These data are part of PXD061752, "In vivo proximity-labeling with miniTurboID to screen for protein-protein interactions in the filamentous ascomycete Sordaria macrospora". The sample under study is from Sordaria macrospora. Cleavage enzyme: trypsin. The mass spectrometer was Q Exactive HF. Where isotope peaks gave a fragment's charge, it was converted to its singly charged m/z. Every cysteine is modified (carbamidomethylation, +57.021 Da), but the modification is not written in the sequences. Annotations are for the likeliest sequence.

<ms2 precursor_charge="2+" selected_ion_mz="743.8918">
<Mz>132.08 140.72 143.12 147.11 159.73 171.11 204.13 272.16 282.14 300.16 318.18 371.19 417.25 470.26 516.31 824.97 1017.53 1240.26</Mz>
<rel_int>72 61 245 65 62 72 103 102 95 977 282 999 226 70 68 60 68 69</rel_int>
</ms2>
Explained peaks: int AV-CO 143.12; y1 147.11; int AV 171.11; y2 204.13; a3 272.16; b3-H2O 282.14; b3 300.16; y3 318.18; b4 371.19; y4 417.25; b5 470.26; y5 516.31; y10 1017.53
ID: (fo)-GTIAVEGSDLVVNGK
Conf.: high, 90%
Formula: C63H107N17O24
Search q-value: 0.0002
Protein: Glyceraldehyde-3-phosphate dehydrogenase (GPD, Q8WZN0)
Residues: 57-71
Taxon: Sordaria macrospora
Residues the ladder does not order: G1-I3, E6-L10